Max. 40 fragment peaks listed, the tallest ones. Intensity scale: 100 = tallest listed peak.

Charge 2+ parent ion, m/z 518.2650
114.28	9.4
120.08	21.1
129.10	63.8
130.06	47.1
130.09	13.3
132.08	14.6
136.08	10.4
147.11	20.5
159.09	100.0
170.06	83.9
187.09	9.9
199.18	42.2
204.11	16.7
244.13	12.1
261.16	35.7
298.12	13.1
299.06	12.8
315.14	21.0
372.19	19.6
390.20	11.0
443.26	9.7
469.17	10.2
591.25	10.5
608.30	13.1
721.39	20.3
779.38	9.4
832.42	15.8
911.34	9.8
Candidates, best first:
  WQLFAENK	99%
PTMs: none
Precursor error: -3.0 ppm
Bond coverage: 5 of 7
Peaks accounted for:
147.11 → y1
261.16 → y2
390.20 → y3
608.30 → y5
721.39 → y6
315.14 → b2
129.10 → y1-H2O
130.09 → y1-NH3
244.13 → y2-NH3
372.19 → y3-H2O
832.42 → y7-NH3
298.12 → b2-NH3
120.08 → imm F
159.09 → imm W

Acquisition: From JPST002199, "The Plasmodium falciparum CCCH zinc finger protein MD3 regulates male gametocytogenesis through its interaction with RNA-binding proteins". Conditions of this sample: organism: Plasmodium falciparum. Digestion: trypsin. Peptides were fragmented with HCD.